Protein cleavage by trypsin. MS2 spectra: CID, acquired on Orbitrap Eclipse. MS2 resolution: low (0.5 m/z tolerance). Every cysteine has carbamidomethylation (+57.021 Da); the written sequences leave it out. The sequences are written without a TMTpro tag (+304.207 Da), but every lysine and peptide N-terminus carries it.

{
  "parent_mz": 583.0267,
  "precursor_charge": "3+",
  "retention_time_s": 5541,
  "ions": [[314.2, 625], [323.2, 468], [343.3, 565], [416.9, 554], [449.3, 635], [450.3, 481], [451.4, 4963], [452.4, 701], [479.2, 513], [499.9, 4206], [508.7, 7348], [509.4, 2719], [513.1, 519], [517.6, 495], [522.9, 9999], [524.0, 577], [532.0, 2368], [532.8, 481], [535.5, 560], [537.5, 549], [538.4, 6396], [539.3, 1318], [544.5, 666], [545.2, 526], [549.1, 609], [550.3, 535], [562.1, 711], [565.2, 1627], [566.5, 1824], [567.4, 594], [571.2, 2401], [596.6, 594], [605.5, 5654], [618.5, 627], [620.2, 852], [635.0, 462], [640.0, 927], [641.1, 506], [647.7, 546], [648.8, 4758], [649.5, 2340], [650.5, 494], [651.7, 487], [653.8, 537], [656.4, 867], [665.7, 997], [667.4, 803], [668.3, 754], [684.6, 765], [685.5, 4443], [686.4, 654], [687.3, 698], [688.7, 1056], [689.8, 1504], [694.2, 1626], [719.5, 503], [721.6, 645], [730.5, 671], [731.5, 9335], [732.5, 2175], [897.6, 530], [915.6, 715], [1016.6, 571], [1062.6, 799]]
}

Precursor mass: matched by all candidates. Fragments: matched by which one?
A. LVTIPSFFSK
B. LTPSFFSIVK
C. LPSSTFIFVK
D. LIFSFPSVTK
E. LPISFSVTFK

Answer: A
Matched b and y ions per candidate: 14 for A, 7 for B, 5 for C, 4 for D and 2 for E.

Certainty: 0.99
What each peak is: 451.4 -> y1; 538.4 -> y2; 685.5 -> y3; 1016.6 -> y6; 508.7 -> y6^2; 565.2 -> y7^2; 665.7 -> y9^2; 517.6 -> b2; 618.5 -> b3; 731.5 -> b4; 915.6 -> b6; 1062.6 -> b7; 532.0 -> b7^2; 605.5 -> b8^2; 648.8 -> b9^2; 667.4 -> y3-H2O; 656.4 -> y9-H2O^2; 522.9 -> b7-H2O^2; 640.0 -> b9-H2O^2; 452.4 -> y1 isotope; 539.3 -> y2 isotope; 686.4 -> y3 isotope; 732.5 -> b4 isotope